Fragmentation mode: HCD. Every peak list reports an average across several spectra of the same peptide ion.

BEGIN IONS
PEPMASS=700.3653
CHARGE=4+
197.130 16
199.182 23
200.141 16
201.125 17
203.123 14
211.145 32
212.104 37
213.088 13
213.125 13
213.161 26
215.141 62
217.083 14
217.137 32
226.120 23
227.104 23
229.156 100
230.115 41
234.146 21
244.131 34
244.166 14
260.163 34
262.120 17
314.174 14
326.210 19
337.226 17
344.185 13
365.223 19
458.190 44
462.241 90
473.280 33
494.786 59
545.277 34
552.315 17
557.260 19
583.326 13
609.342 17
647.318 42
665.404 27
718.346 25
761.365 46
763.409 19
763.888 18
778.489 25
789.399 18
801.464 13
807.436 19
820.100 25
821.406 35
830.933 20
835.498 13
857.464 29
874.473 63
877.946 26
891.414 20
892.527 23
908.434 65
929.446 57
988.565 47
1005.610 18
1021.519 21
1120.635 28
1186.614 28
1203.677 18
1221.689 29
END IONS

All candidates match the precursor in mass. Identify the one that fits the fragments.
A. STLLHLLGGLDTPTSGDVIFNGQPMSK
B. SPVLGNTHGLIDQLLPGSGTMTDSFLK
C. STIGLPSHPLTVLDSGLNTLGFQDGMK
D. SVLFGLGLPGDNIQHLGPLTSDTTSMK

The peptide is STLLHLLGGLDTPTSGDVIFNGQPMSK (A).

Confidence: 99%
Peak assignments:
- y4, 462.24
- y8, 908.43
- y7, 761.37
- internal PTSGD, 458.19
- y6, 647.32
- b12, 1221.69
- b11, 1120.64
- b6, 665.40
- b7, 778.49
- b9, 892.53
- y2, 234.15
- y9, 1021.52
- y8-17, 891.41
- b17-18^2, 830.93
- internal PTSGDV, 557.26
- b12-18, 1203.68
- y15^2, 789.40
- b10, 1005.61
- b5, 552.32
- b8, 835.50